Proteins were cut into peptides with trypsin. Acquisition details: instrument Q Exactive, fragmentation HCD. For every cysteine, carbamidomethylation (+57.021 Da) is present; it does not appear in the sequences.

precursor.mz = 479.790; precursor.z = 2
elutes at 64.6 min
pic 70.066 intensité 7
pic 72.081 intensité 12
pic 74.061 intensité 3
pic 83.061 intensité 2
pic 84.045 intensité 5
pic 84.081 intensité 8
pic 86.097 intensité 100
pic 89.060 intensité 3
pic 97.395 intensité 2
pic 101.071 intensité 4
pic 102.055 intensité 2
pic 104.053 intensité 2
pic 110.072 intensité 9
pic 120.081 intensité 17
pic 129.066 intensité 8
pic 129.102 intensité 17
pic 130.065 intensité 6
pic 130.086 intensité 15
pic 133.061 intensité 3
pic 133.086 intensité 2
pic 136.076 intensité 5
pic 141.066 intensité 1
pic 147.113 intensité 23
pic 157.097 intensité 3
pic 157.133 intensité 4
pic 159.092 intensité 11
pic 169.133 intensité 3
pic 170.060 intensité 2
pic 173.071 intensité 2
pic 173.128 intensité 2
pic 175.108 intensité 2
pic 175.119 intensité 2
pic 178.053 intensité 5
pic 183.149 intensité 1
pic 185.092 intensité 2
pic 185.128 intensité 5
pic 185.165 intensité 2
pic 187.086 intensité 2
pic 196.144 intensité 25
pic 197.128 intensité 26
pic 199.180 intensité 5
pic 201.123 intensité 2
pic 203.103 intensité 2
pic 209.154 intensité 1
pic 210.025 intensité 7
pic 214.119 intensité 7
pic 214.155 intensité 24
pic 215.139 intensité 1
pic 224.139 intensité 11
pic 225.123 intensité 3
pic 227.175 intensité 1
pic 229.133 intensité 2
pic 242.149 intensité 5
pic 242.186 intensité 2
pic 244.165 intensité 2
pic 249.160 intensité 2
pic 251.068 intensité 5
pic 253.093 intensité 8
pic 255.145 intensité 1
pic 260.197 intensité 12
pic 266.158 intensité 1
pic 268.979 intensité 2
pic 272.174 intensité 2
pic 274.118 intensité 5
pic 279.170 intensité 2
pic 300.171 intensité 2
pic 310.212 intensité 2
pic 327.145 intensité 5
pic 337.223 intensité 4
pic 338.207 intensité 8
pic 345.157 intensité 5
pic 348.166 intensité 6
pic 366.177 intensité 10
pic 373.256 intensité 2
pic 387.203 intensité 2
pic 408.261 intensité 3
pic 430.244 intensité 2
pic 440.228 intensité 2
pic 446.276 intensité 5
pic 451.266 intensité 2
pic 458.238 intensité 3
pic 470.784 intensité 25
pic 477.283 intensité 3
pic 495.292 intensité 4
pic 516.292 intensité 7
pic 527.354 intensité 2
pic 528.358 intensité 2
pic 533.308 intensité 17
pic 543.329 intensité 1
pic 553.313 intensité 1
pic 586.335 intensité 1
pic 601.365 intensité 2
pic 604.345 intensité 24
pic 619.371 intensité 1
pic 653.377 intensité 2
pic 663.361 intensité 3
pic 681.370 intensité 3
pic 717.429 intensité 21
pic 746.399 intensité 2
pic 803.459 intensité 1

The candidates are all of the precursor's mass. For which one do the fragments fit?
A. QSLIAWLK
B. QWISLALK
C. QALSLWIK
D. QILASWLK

D: QILASWLK.

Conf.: 99%
Ions assigned: Imm-Q-17 84.045, Imm-K-17 84.081, Imm-L/I 86.097, a1 101.071, y1-18 129.102, y1-17 130.086, y1 147.113, int. LA-28 157.133, Imm-W 159.092, int. LA 185.128, int. IL-28 199.180, a2 214.155, b2-18 224.139, b2-17 225.123, int. IL 227.175, b2 242.149, y2-18 242.186, y2 260.197, int. WL-28 272.174, int. SW 274.118, int. WL 300.171, int. ASW-18 327.145, b3-18 337.223, b3-17 338.207, int. ASW 345.157, int. SWL 387.203, b4-18 408.261, y3 446.276, int. LASW 458.238, precursor-18(2+) 470.784, b5-18 495.292, y4 533.308, y5-18 586.335, y5 604.345, b6-18 681.370, y6 717.429